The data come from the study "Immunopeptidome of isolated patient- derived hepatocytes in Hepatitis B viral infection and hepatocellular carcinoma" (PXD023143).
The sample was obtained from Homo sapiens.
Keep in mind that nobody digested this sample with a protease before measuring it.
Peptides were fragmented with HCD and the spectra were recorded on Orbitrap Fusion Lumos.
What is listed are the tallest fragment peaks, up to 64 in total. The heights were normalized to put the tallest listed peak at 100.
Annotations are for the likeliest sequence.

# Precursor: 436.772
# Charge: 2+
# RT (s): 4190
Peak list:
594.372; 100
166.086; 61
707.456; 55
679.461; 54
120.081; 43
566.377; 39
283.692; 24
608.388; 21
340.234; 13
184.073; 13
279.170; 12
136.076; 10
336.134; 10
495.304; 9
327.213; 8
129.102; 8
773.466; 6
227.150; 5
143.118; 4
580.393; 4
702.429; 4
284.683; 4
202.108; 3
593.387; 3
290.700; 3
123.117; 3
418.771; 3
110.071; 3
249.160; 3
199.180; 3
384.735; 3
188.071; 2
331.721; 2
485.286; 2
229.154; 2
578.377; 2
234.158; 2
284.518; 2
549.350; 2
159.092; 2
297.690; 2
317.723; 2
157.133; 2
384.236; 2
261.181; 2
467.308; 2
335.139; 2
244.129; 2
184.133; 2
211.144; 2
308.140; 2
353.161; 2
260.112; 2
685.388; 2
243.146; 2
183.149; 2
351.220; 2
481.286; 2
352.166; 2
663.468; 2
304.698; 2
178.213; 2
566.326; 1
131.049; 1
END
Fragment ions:
ion	m/z
y1	166.086
y2	279.170
y6	702.429
y7	773.466
b3	327.213
b4	384.236
b5	481.286
b6	594.372
b6(2+)	297.690
b7	707.456
a2	143.118
a6	566.377
a7	679.461
internal PL-CO	183.149
internal PL	211.144
imm. F	120.081
Top candidate: VARGPLLF (confident, 99%)
Modifications: none
Formula: C42H69N11O9
Calculated monoisotopic mass: 871.5280 Da
Cleavages seen: 7 of 7
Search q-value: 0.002
Organism: Homo sapiens
Measured neutral mass: 871.529 Da
Residues the ladder does not order: none